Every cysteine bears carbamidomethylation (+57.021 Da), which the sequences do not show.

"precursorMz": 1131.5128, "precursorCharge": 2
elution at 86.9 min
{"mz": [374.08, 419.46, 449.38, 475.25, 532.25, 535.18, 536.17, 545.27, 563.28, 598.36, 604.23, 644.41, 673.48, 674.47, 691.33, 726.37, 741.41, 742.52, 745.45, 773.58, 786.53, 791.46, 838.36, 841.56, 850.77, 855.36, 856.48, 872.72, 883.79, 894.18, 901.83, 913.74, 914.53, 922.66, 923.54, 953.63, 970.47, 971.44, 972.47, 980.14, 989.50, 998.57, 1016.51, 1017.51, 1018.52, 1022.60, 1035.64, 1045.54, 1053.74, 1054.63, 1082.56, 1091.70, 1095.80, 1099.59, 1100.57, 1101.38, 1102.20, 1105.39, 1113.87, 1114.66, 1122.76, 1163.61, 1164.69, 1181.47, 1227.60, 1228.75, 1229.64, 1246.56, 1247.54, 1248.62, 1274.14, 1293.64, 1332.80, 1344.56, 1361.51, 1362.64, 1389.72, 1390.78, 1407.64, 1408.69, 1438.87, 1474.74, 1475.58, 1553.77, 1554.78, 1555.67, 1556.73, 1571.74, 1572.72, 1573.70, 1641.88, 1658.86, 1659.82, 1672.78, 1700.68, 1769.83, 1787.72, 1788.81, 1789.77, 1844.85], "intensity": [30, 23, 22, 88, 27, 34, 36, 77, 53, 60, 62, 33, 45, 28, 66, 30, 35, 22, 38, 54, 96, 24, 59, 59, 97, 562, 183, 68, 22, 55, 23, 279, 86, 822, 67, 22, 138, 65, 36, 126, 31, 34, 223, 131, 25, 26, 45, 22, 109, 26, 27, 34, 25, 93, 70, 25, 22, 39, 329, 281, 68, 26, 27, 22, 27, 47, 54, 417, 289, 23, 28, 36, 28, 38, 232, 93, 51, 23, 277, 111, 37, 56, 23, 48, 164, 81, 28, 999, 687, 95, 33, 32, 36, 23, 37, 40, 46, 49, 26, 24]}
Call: GVFDGSKPIDFEDNHEWNR [firm]
Chemical formula: C100H140N28O33
Matched intensity: 69%
Protein: Uncharacterized protein (NWMN_0976, A0A0H3KFQ9)
Protein positions: 34-52
Species: Staphylococcus aureus
Precursor neutral mass: 2261.011 Da
Order taken from the database: G1-V2, G5-S6, W17-R19
Fragment matches: 475.25 = y3 +WNR, 604.23 = y4 +E, 741.41 = y5 +H, 855.36 = y6 +N, 970.47 = y7 +D, 1099.59 = y8 +E, 1246.56 = y9 +F, 1361.51 = y10 +D, 1474.74 = y11 +I, 1571.74 = y12 +P, 786.53 = y12++, 850.77 = y13++ +K, 922.66 = y15++ +GS, 980.14 = y16++ +D, 1053.74 = y17++ +F, 563.28 = b6, 691.33 = b7 +K, 1016.51 = b10 +PID, 1163.61 = b11 +F, 1407.64 = b13 +ED, 1658.86 = b15 +NH, 1787.72 = b16 +E, 838.36 = y6-NH3, 1344.56 = y10-NH3, 1553.77 = y12-H2O, 545.27 = b6-H2O, 673.48 = b7-H2O, 998.57 = b10-H2O, 1389.72 = b13-H2O, 535.18 = a6, 742.52 = y5 isotope, 856.48 = y6 isotope, 971.44 = y7 isotope, 1017.51 = b10 isotope, 1100.57 = y8 isotope, 1247.54 = y9 isotope, 1362.64 = y10 isotope, 1390.78 = b13-H2O isotope, 1408.69 = b13 isotope, 1475.58 = y11 isotope, 1572.72 = y12 isotope, 1659.82 = b15 isotope, 1788.81 = b16 isotope

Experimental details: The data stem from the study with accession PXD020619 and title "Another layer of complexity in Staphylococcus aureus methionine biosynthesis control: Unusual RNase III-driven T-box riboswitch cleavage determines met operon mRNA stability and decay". The material is from Staphylococcus aureus subsp. aureus str. Newman. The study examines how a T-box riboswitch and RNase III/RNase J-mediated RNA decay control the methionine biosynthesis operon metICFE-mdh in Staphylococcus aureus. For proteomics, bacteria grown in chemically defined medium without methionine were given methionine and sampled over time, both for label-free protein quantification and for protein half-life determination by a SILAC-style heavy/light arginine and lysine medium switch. The sample: strain: Newman; material: cells; medium: chemically defined medium without methionine; treatment: methionine addition after methionine deprivation; dose: 10 mM methionine; time: 240 min after methionine addition; method: Orbitrap Elite, label-free. Peptides were produced with trypsin as the protease. Dissociation method: CID. Low-resolution MS/MS; allow 0.5 m/z on fragment masses.